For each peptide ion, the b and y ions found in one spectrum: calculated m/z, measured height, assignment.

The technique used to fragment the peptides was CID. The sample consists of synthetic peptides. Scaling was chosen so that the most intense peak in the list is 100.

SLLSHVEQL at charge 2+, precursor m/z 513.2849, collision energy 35
201.123 = 18 b2
260.160 = 17 y2
313.169 = 2 y5^2
314.207 = 5 b3
383.708 = 3 b7^2
389.203 = 4 y3
401.239 = 2 b4
413.227 = 10 y7^2
447.738 = 100 b8^2
469.769 = 24 y8^2
488.271 = 4 y4
538.298 = 5 b5
625.330 = 3 y5
637.367 = 11 b6
712.362 = 14 y6
766.409 = 55 b7
825.446 = 35 y7
894.468 = 48 b8

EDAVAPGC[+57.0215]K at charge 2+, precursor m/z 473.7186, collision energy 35
147.113 = 2 y1
245.077 = 9 b2
316.114 = 7 b3
351.684 = 5 y7^2
364.165 = 3 y3
409.197 = 9 y8^2
415.182 = 14 b4
461.218 = 100 y4
486.219 = 8 b5
532.255 = 80 y5
583.272 = 2 b6
631.323 = 8 y6
702.360 = 9 y7
800.324 = 4 b8
817.387 = 4 y8

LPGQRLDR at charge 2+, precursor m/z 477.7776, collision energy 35
175.119 = 51 y1
211.144 = 3 b2
290.146 = 1 y2
344.198 = 3 y5^2
372.709 = 36 y6^2
396.224 = 1 b4
403.230 = 4 y3
421.236 = 36 y7^2
552.325 = 3 b5
665.409 = 1 b6
744.411 = 3 y6
780.436 = 100 b7

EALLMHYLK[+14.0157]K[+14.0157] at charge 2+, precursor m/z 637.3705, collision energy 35
201.087 = 9 b2
303.239 = 8 y2
314.171 = 22 b3
358.726 = 5 y5^2
416.323 = 10 y3
424.247 = 17 y6^2
427.255 = 7 b4
429.713 = 1 b7^2
480.789 = 46 y7^2
486.255 = 1 b8^2
537.331 = 62 y8^2
557.310 = 12 b9^2
558.296 = 7 b5
572.849 = 73 y9^2
579.386 = 37 y4
695.354 = 16 b6
716.445 = 88 y5
847.486 = 100 y6
858.418 = 15 b7
960.570 = 41 y7
971.502 = 24 b8
1073.654 = 9 y8
1113.613 = 26 b9

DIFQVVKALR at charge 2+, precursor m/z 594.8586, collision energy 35
175.119 = 4 y1
229.118 = 18 b2
343.240 = 4 y6^2
359.240 = 20 y3
376.187 = 6 b3
407.269 = 13 y7^2
415.742 = 8 b7^2
480.803 = 100 y8^2
487.335 = 38 y4
504.245 = 5 b4
537.345 = 23 y9^2
586.404 = 54 y5
603.314 = 1 b5
685.472 = 24 y6
702.382 = 7 b6
813.531 = 21 y7
830.477 = 4 b7
960.599 = 13 y8
1014.598 = 4 b9

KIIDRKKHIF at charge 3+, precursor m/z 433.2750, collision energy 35
166.086 = 12 y1
242.186 = 6 b2
279.170 = 12 y2
414.764 = 39 y6^2
416.229 = 18 y3
441.798 = 6 b7^2
470.297 = 6 b4
472.277 = 6 y7^2
510.327 = 12 b8^2
528.819 = 55 y8^2
544.324 = 9 y4
566.869 = 27 b9^2
585.361 = 100 y9^2
754.493 = 6 b6

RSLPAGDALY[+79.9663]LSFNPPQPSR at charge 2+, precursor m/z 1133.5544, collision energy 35
357.224 = 6 b3
359.204 = 9 y3
454.277 = 5 b4
525.314 = 6 b5
562.760 = 1 b10^2
582.336 = 4 b6
584.315 = 6 y5
662.818 = 11 b12^2
681.368 = 100 y6
697.363 = 72 b7
736.353 = 4 b13^2
749.858 = 4 y12^2
768.400 = 6 b8
793.374 = 1 b14^2
795.411 = 18 y7
841.901 = 2 b15^2
842.890 = 2 y14^2
871.401 = 2 y15^2
881.484 = 4 b9
890.427 = 3 b16^2
942.479 = 9 y8
954.456 = 4 b17^2
955.446 = 6 y17^2
1002.983 = 10 b18^2
1029.511 = 11 y9
1046.499 = 2 b19^2
1055.504 = 5 y19^2
1124.514 = 34 b10
1142.595 = 7 y10
1237.598 = 10 b11
1324.630 = 4 b12
1385.625 = 7 y11
1471.698 = 19 b13
1498.709 = 5 y12
1569.746 = 77 y13
1585.741 = 78 b14
1682.794 = 2 b15
1684.773 = 2 y14
1741.795 = 8 y15
1779.847 = 1 b16
1812.832 = 3 y16
1907.905 = 10 b17
1909.884 = 20 y17

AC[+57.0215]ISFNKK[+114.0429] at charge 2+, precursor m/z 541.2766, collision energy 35
232.075 = 41 b2
261.156 = 9 y1
345.159 = 18 b3
389.251 = 5 y2
425.743 = 4 y6^2
432.191 = 10 b4
503.294 = 27 y3
505.758 = 12 y7^2
579.260 = 3 b5
650.362 = 26 y4
693.302 = 2 b6
737.394 = 100 y5
821.397 = 7 b7
850.478 = 57 y6

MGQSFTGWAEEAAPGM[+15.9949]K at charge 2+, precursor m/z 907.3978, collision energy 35
294.148 = 2 y2
317.128 = 5 b3
351.170 = 2 y3
404.160 = 5 b4
448.222 = 96 y4
519.260 = 21 y5
551.228 = 9 b5
590.297 = 11 y6
632.287 = 5 y12^2
652.276 = 9 b6
705.822 = 7 y13^2
709.297 = 7 b7
719.339 = 19 y7
749.338 = 4 y14^2
813.367 = 5 y15^2
841.878 = 18 y16^2
848.382 = 40 y8
895.377 = 11 b8
919.419 = 35 y9
966.414 = 7 b9
1095.456 = 12 b10
1105.498 = 32 y10
1162.520 = 56 y11
1224.499 = 11 b11
1263.567 = 67 y12
1295.536 = 23 b12
1366.573 = 100 b13
1410.636 = 14 y13
1463.626 = 5 b14
1497.668 = 12 y14
1667.683 = 5 b16

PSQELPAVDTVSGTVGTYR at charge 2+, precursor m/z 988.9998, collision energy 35
313.151 = 2 b3
442.193 = 7 b4
496.251 = 4 y4
520.772 = 2 y10^2
555.277 = 17 b5
595.320 = 2 y5
696.367 = 2 y6
711.865 = 1 y14^2
723.367 = 3 b7
753.389 = 5 y7
822.436 = 8 b8
840.421 = 14 y8
896.957 = 2 y17^2
937.463 = 6 b9
939.489 = 3 y9
940.473 = 1 y18^2
1040.537 = 9 y10
1137.579 = 5 b11
1155.564 = 20 y11
1224.611 = 3 b12
1254.632 = 7 y12
1325.670 = 4 y13
1382.680 = 1 b14
1422.722 = 100 y14
1481.748 = 2 b15
1535.806 = 7 y15
1664.849 = 2 y16
1802.881 = 1 b18

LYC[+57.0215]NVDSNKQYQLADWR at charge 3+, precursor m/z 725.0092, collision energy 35
274.135 = 1 y4^2
277.155 = 17 b2
330.677 = 1 y5^2
361.198 = 65 y2
394.706 = 3 y6^2
437.185 = 29 b3
476.225 = 27 y3
540.267 = 7 y8^2
547.262 = 44 y4
547.750 = 13 b9^2
551.228 = 5 b4
604.315 = 3 y9^2
611.780 = 24 b10^2
650.297 = 6 b5
660.346 = 57 y5
661.336 = 32 y10^2
693.311 = 30 b11^2
704.852 = 8 y11^2
757.341 = 15 b12^2
762.365 = 25 y12^2
765.324 = 4 b6
788.405 = 32 y6
811.900 = 4 y13^2
813.883 = 15 b13^2
849.401 = 13 b14^2
852.356 = 9 b7
868.921 = 87 y14^2
906.915 = 22 b15^2
948.937 = 100 y15^2
951.468 = 27 y7
966.399 = 3 b8
999.954 = 4 b16^2
1030.468 = 13 y16^2
1079.527 = 6 y8
1094.494 = 9 b9
1207.622 = 2 y9
1222.552 = 6 b10
1321.665 = 1 y10
1385.615 = 2 b11